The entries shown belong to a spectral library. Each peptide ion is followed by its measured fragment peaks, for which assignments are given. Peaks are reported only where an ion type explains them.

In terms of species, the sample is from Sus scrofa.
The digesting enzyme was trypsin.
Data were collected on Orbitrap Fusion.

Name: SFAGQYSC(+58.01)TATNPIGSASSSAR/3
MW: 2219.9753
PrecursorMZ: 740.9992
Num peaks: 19
207.113 15 a2
235.109 7 b2
306.147 4 b3
420.219 5 y4
466.745 22 y10²⁺
491.226 4 b5
507.252 12 y5
578.285 9 y6
636.270 5 b6-H2O
654.292 7 b6
665.322 15 y7
722.344 100 y8
835.424 12 y9
932.479 51 y10
1046.527 7 y11
1074.429 6 b10
1157.456 6 b11-H2O
1272.506 5 b12-NH3
1289.520 7 b12
Match confidence: high